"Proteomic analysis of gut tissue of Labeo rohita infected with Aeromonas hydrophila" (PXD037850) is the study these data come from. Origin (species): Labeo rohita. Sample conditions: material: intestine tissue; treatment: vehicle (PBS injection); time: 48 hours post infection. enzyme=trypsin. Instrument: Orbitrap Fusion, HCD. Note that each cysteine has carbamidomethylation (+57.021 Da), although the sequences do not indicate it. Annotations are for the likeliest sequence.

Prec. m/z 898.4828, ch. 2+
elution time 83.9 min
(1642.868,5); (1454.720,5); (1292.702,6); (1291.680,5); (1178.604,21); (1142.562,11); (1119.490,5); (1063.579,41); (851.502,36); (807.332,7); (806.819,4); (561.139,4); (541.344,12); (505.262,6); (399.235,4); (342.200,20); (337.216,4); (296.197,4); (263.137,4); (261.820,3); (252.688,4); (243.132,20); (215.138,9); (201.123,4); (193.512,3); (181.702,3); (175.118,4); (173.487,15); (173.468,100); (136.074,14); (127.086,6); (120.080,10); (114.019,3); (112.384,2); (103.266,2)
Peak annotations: 1063.579: y10, 851.502: y8, 1178.604: y11, 342.200: b3, 243.132: b2, 136.074: imm. Y, 541.344: y5, 215.138: a2, 505.262: b4, 1291.680: y12, 296.197: internal-VPV, 263.137: internal-VY, 175.118: y1
Assignment: ELVYIDPDPNVPVGLR [0.99]
Molecular formula: C82H130N20O25
Backbone bonds with an ion: 8 of 15
Protein: Leiomodin-1 (H4Q32_007248, A0ABQ8MFE5)
Location: 78-93
Species: Labeo rohita
Stretches of unproven order: E1-L2, P7-D8, P9-V11, P12-L15